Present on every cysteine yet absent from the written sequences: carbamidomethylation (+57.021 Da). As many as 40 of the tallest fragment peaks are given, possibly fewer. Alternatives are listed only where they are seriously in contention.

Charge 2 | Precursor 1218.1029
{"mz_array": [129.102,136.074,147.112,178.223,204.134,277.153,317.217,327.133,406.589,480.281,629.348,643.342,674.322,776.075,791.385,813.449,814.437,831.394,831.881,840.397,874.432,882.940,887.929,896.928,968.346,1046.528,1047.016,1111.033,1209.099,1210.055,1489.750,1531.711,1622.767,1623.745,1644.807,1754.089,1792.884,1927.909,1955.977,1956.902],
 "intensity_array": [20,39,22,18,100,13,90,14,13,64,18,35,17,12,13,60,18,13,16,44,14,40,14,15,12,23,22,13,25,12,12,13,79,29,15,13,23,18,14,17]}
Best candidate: LTEGQYVLCRWTDGLYYLGK (99%)
Calculated monoisotopic mass: 2434.1991 Da; Precursor error: -3.2 ppm; Explained intensity: 75%; Cleavages seen: 11 of 19; Precursor neutral mass: 2434.191 Da
Marked peaks: {"y2": 204.134, "y3": 317.217, "b13": 1622.767, "y4": 480.281, "y7": 813.449, "b14 2+": 840.397, "imm Y": 136.074, "y5": 643.342, "prec-H2O 2+": 1209.099, "y17 2+": 1046.528, "b15": 1792.884, "y1": 147.112, "y1-H2O": 129.102, "b6-H2O": 674.322, "b14-NH3 2+": 831.881, "b15 2+": 896.928, "y13": 1644.807, "int YY": 327.133, "b15-H2O 2+": 887.929, "b14-H2O 2+": 831.394, "y12": 1531.711, "y18 2+": 1111.033, "b7": 791.385, "int LY": 277.153, "b12-H2O": 1489.750}

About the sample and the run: Experimental condition: run type: standard. MS/MS fragmentation: HCD. The peptides are synthetic standards.